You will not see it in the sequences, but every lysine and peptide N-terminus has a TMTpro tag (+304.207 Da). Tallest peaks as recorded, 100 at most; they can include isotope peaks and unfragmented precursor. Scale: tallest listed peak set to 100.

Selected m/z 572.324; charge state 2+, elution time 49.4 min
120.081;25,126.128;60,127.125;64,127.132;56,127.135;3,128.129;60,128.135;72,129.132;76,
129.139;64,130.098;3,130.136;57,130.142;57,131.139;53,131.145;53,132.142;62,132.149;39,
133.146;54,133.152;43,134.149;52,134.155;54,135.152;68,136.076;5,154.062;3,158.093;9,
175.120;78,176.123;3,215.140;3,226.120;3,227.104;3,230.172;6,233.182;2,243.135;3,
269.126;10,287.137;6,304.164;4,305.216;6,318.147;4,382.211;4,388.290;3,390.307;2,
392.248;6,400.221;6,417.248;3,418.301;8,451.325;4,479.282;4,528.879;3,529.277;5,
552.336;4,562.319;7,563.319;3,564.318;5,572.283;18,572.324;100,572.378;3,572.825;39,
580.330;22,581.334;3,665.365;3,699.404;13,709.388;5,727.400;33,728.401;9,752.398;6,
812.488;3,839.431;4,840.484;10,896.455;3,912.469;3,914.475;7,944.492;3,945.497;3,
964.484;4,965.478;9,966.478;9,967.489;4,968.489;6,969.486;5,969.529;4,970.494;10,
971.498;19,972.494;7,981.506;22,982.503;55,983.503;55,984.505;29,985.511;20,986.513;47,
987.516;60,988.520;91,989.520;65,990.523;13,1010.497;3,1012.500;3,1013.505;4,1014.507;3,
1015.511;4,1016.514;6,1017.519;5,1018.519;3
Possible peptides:
- SSTFLER (very high)
Chemical formula: C44[13C]7H83N11[15N]2O16
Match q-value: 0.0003
Protein: Electrogenic sodium bicarbonate cotransporter 1 (Slc4a4, O88343)
Taxon: Mus musculus
Measured neutral mass: 1142.633 Da
Residues the ladder does not order: none
Peak identities:
- 175.120: y1
- 304.164: y2
- 417.248: y3
- 564.318: y4
- 665.365: y5
- 752.398: y6
- 392.248: b1
- 479.282: b2
- 580.330: b3
- 727.400: b4
- 840.484: b5
- 969.529: b6
- 158.093: y1-NH3
- 287.137: y2-NH3
- 400.221: y3-NH3
- 562.319: b3-H2O
- 709.388: b4-H2O
- 552.336: a3
- 699.404: a4
- 812.488: a5
- 572.324: prec²⁺
- 120.081: imm(F)
- 305.216: tag ion
- 126.128: reporter ion
- 127.125: reporter ion
- 127.132: reporter ion
- 127.135: reporter ion
- 128.129: reporter ion
- 128.135: reporter ion
- 129.132: reporter ion
- 129.139: reporter ion
- 130.136: reporter ion
- 130.142: reporter ion
- 131.139: reporter ion
- 131.145: reporter ion
- 132.142: reporter ion
- 132.149: reporter ion
- 133.146: reporter ion
- 133.152: reporter ion
- 134.149: reporter ion
- 134.155: reporter ion
- 135.152: reporter ion
- 176.123: y1 iso1
- 563.319: b3-H2O iso1
- 572.825: prec²⁺ iso1
- 581.334: b3 iso1
- 728.401: b4 iso1

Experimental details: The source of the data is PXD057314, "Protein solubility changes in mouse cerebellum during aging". The origin of the sample is Mus musculus. Sample conditions: run type: fraction series; material: cerebellum; fraction: 64. Digestion enzyme: trypsin. Fragmentation by HCD; spectra measured on Orbitrap Exploris 480.